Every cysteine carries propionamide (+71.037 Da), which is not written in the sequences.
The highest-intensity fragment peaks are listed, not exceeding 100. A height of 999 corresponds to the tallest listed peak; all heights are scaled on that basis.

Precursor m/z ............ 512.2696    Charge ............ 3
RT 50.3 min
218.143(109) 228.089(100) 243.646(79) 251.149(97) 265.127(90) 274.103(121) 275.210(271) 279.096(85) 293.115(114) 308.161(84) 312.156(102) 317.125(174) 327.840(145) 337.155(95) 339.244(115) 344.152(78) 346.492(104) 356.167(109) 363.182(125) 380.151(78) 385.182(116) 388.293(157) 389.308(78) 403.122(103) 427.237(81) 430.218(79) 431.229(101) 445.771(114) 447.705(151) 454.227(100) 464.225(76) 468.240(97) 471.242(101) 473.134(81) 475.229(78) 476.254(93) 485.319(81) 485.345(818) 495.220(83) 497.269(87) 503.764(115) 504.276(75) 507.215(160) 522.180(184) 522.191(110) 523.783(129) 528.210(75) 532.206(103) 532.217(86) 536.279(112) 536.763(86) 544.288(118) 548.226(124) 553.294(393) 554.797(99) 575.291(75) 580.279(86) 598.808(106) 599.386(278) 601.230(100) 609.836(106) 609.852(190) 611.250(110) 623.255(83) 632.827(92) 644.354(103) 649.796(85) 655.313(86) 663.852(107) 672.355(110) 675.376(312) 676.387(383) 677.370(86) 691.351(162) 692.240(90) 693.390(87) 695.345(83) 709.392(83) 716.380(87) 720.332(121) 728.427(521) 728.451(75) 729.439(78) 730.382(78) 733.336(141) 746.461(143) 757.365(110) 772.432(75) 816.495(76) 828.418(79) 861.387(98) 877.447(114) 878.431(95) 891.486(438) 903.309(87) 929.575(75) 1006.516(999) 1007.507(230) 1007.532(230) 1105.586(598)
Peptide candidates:
1. GQMIVDYENPLKK (very strong)
Mods: none; Chemical formula: C68H111N17O21S; Calculated monoisotopic mass: 1533.7861 Da; Error: +0.6 ppm; Matched intensity: 37%; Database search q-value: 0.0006; From protein: Nck-associated protein 1 (NCKAP1, Q9Y2A7); Location: 179-191; Organism: Homo sapiens; Stretches of unproven order: G1-M3
Fragment matches: 275.210 -> y2+; 317.125 -> b3+; 388.293 -> y3+; 430.218 -> b4+; 454.227 -> internal ENPL; 485.345 -> y4+; 503.764 -> y8++; 522.180 -> internal DYEN; 544.288 -> y9-H2O++; 553.294 -> y9++; 599.386 -> y5+; 609.836 -> y10++; 728.427 -> y6+; 730.382 -> y12-H2O++; 891.486 -> y7+; 1006.516 -> y8+; 1105.586 -> y9+

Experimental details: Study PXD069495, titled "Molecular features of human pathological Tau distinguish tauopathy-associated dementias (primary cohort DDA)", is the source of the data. Sample origin: Homo sapiens. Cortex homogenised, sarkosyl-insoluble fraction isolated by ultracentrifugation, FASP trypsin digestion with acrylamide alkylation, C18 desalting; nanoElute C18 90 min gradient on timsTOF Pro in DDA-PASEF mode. Experimental condition: material: cerebral cortex; clinical group: Alzheimer disease; extract: sarkosyl-insoluble fraction. The peptides result from digestion with trypsin. Measurements were performed with timsTOF Pro as the instrument.